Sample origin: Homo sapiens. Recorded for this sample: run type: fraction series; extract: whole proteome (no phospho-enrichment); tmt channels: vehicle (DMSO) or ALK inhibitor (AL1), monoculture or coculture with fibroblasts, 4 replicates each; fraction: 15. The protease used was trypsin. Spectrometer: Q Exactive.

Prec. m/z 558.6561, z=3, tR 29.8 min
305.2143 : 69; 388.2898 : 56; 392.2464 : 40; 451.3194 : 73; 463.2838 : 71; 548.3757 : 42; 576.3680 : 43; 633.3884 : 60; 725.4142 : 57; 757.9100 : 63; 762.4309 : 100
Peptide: [TMTpro]-SAIGEGM[Oxidation]TRK[TMTpro] [99%]
Modifications: a TMTpro tag on the N-terminus, oxidation on M7 and a TMTpro tag on K10
Elemental formula: C58[13C]14H126N16[15N]4O22S
Theoretical neutral mass: 1672.9427 Da
Intensity explained: 74%
Bond coverage: 6 of 9
What each peak is:
- y1+, 451.3194
- b1+, 392.2464
- b2+, 463.2838
- b3+, 576.3680
- b4+, 633.3884
- b5+, 762.4309
- a3+, 548.3757
- whole tag, 305.2143